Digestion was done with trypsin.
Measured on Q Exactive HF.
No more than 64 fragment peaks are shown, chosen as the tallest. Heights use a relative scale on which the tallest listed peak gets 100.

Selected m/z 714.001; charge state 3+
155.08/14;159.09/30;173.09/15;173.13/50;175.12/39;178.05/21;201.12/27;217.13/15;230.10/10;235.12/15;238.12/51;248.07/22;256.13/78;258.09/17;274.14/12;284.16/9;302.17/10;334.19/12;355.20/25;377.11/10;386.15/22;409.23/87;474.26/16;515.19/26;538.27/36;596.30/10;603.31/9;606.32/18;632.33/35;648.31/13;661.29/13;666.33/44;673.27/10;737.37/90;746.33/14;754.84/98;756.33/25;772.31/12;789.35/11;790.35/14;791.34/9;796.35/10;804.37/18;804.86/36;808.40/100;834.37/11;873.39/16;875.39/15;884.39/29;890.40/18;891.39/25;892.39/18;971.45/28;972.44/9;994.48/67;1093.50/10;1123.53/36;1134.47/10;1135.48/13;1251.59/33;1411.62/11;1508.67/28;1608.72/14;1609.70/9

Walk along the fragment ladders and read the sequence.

The neutral mass is 2138.981 Da for the 3+ precursor at m/z 714.001.

Reading the y ions from the C-terminus, with water plus a proton (19.018) as the start:
y1 175.12: +156.10 = R
y3 409.23: +234.11 = a gap that may be A + Y, or F + S, or H + P (this step gives no order)
y4 538.27: +129.04 = E
y5 666.33: +128.06 = Q
y6 737.37: +71.04 = A
y7 808.40: +71.03 = A
y8 994.48: +186.08 = W
y9 1123.53: +129.05 = E
y10 1251.59: +128.06 = Q
y11 1411.62: +160.03 = C(+57.02)
y12 1508.67: +97.05 = P
y13 1609.70: +101.03 = T
Delta mass, final y ion to intact peptide (MH+): 530.29 = a gap of unknown composition

With a proton (1.007) as the starting point, the b ladder from the N-terminus reads:
b2 173.09: +172.08 = a gap that may be A + T (this step gives no order)
b3 274.14: +101.05 = T
b5 474.26: +200.12 = a gap that may be L/I + S, or T + V (this step gives no order)

b 474.26 plus y 1609.70 differs from the neutral mass plus two protons by 57.04 = G

The steps fix <gap 172.08>T<gap 200.12>GTPC(cam)QEWAAQE<gap 234.11>R, where a mass stands for residues that they leave open.

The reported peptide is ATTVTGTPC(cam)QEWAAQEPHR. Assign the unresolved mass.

- AT: calculated 172.085, observed 172.08
- VT: calculated 200.116, observed 200.12
- PH: calculated 234.112, observed 234.11
Calculated mass 2138.980 Da; observed 2138.981 Da.

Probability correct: 99%
Fragment matches: y7 = 808.40 | y12++ = 754.84 | y6 = 737.37 | y3 = 409.23 | b3-H2O = 256.13 | y8 = 994.48 | internal TV-CO = 173.13 | y5 = 666.33 | y1 = 175.12 | y4 = 538.27 | y9 = 1123.53 | y10 = 1251.59 | immonium W = 159.09 | y15++ = 884.39 | y12 = 1508.67 | internal TV = 201.12 | internal PC(cam)QE = 515.19 | b4-H2O = 355.20 | internal PC(cam)Q = 386.15 | b5 = 474.26 | internal PH = 235.12 | b2 = 173.09 | y15-H2O++ = 875.39 | b2-H2O = 155.08 | y12-NH3++ = 746.33 | internal PC(cam)QEWA = 772.31 | b3 = 274.14 | y11 = 1411.62 | y13-H2O++ = 796.35 | internal TTV = 302.17 | internal TTV-H2O = 284.16 | y13 = 1609.70